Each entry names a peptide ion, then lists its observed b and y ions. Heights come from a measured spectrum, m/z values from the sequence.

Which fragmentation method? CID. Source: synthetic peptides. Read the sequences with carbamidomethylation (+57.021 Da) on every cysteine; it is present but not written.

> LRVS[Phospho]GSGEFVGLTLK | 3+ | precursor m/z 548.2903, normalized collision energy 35
260.197 3 y2
270.192 2 b2
315.713 10 y6²⁺
361.245 12 y3
369.261 3 b3
389.247 30 y7²⁺
433.692 16 b8²⁺
453.768 21 y8²⁺
474.329 14 y4
482.279 6 y9²⁺
507.226 73 b9²⁺
525.795 5 y10²⁺
531.350 100 y5
536.259 17 b4
556.760 3 b10²⁺
585.271 10 b11²⁺
593.281 10 b5
630.419 44 y6
637.805 3 y12²⁺
641.813 9 b12²⁺
680.313 6 b6
687.339 3 y13²⁺
692.337 20 b13²⁺
737.334 4 b7
748.879 10 b14²⁺
765.390 3 y14²⁺
777.487 32 y7
866.377 19 b8
906.529 1 y8
963.551 1 y9
1013.445 12 b9

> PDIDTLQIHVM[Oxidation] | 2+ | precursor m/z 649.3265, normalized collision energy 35
213.087 43 b2
265.122 17 y2
322.165 3 y5²⁺
326.171 25 b3
378.707 4 y6²⁺
402.181 67 y3
429.231 4 y7²⁺
441.198 82 b4
486.745 4 y8²⁺
515.265 71 y4
517.269 50 b9²⁺
542.246 21 b5
543.287 16 y9²⁺
566.803 40 b10²⁺
600.800 3 y10²⁺
643.323 5 y5
655.330 9 b6
756.407 75 y6
783.388 36 b7
857.455 100 y7
896.472 35 b8
972.482 95 y8
1033.531 22 b9
1085.566 59 y9
1132.600 25 b10
1200.593 18 y10

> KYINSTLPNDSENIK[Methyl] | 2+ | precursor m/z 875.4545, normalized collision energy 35
292.166 1 b2
388.255 5 y3
405.250 5 b3
517.298 2 y4
519.293 2 b4
604.330 27 y5
606.325 2 b5
616.312 2 y11²⁺
617.309 1 b11²⁺
673.333 3 y12²⁺
681.830 2 b12²⁺
707.372 7 b6
719.357 2 y6
729.875 1 y13²⁺
738.852 1 b13²⁺
795.394 2 b14²⁺
811.407 11 y14²⁺
820.456 33 b7
833.400 2 y7
917.509 1 b8
930.453 100 y8
1031.552 1 b9
1043.537 19 y9
1144.584 17 y10
1146.579 19 b10
1231.616 10 y11
1233.611 2 b11
1345.659 21 y12
1362.654 3 b12
1458.743 12 y13
1476.697 2 b13
1589.781 3 b14
1621.807 4 y14

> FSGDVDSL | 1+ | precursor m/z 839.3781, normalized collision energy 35
334.161 4 y3
407.156 23 b4
433.229 10 y4
506.225 67 b5
548.256 4 y5
605.278 13 y6
621.251 100 b6
692.310 5 y7
708.284 75 b7

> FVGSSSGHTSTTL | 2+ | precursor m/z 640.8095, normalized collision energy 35
233.150 14 y2
334.197 23 y3
391.198 6 b4
421.229 1 y4
445.714 2 y9²⁺
474.215 2 b10²⁺
478.230 6 b5
517.741 2 y11²⁺
522.277 5 y5
524.738 25 b11²⁺
565.262 9 b6
567.275 3 y12²⁺
575.262 43 b12²⁺
659.336 3 y6
716.357 22 y7
759.342 6 b8
803.389 25 y8
860.390 6 b9
890.421 24 y9
947.422 100 b10
1048.469 31 b11
1149.517 7 b12

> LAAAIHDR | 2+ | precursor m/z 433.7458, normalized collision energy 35
175.119 17 y1
185.128 18 b2
256.166 18 b3
270.648 5 y4²⁺
290.146 10 y2
306.167 9 y5²⁺
327.203 22 b4
341.685 100 y6²⁺
346.690 2 b7²⁺
377.204 42 y7²⁺
427.205 53 y3
440.287 2 b5
540.289 39 y4
577.346 6 b6
611.326 25 y5
682.363 41 y6
692.373 20 b7
753.400 10 y7

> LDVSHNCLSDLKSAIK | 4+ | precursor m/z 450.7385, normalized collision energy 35
182.792 5 y5³⁺
229.118 10 b2
330.226 47 y6²⁺
331.234 4 y3
387.740 1 y7²⁺
413.679 1 b7²⁺
416.892 1 y11³⁺
418.266 4 y4
431.256 3 y8²⁺
462.578 3 y12³⁺
470.221 2 b8²⁺
491.589 14 y13³⁺
513.737 1 b9²⁺
514.252 1 b14³⁺
524.612 100 y14³⁺
546.361 1 y5
552.278 1 b5
562.954 81 y15³⁺
571.251 18 b10²⁺
624.834 2 y11²⁺
736.880 2 y13²⁺
770.875 1 b14²⁺

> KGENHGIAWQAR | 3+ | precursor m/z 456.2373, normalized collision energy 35
175.119 3 y1
246.156 4 y2
280.651 4 y4²⁺
283.638 10 b5²⁺
312.148 23 b6²⁺
315.166 2 b3
316.169 5 y5²⁺
368.690 47 b7²⁺
372.711 3 y6²⁺
374.215 16 y3
401.222 4 y7²⁺
404.209 23 b8²⁺
429.209 3 b4
469.751 3 y8²⁺
497.249 7 b9²⁺
526.773 6 y9²⁺
560.294 38 y4
561.278 24 b10²⁺
566.268 8 b5
591.294 3 y10²⁺
596.797 4 b11²⁺
619.805 100 y11²⁺
623.290 9 b6
631.331 79 y5
736.374 3 b7
744.415 9 y6
801.437 12 y7
807.411 2 b8

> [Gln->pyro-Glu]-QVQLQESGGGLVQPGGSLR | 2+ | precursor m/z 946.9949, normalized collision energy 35
339.166 4 b3
432.257 1 y4
452.250 3 b4
489.278 2 y5
520.796 2 y11²⁺
549.307 1 y12²⁺
580.309 3 b5
586.331 100 y6
709.352 11 b6
714.389 67 y7
721.373 4 y15²⁺
777.915 3 y16²⁺
796.384 4 b7
813.458 14 y8
841.945 4 y17²⁺
853.405 2 b8
891.479 2 y18²⁺
910.427 7 b9
926.542 5 y9
967.448 10 b10
983.563 4 y10
1040.585 4 y11
1080.532 34 b11
1097.606 8 y12
1179.600 86 b12
1184.638 7 y13
1307.659 15 b13
1313.681 4 y14
1441.739 1 y15
1718.871 1 b18